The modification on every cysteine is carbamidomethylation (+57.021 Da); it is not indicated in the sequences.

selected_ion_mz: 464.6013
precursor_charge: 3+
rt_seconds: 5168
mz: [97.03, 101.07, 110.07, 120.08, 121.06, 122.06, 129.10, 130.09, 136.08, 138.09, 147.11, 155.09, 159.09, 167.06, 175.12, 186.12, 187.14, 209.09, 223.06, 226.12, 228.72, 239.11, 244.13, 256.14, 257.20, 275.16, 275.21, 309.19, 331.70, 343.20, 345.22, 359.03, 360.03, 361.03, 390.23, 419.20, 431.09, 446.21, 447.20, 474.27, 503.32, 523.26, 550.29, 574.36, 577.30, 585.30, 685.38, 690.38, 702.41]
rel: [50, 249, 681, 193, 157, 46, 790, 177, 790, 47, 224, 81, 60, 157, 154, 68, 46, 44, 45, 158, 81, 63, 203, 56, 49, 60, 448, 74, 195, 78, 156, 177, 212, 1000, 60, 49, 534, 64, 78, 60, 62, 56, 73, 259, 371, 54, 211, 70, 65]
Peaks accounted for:
  147.11 y1
  275.21 y2
  390.23 y3
  503.32 y4
  574.36 y5
  702.41 y6
  577.30 b5
  690.38 b6
  129.10 y1-H2O
  130.09 y1-NH3
  257.20 y2-H2O
  685.38 y6-NH3
  343.20 y6-NH3++
  446.21 b4-H2O
  550.29 b10-H2O++
  101.07 imm Q
  136.08 imm Y
Shortlist:
#1 YGKDIIQALDKK [near certain, 99%]
Mods: none
Formula: C63H106N16O19
Theoretical neutral mass: 1390.7820 Da
Intensity explained: 44%
Source protein: Annexin (nex-1, G5EEA8)
Protein's organism: Caenorhabditis elegans
Neutral mass: 1390.782 Da
Order taken from the database: Y1-I5

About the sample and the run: In terms of species, the sample is from Caenorhabditis elegans. Sample conditions: material: whole animals, neuronal proteins labelled by TurboID; genotype: pkc-1(nj3) loss of function; pan-neuronal TurboID; time: young adult; extract: streptavidin-enriched proteins, total peptides. Proteins were digested with trypsin. The mass spectrometer used was Q Exactive HF, with HCD as the fragmentation method.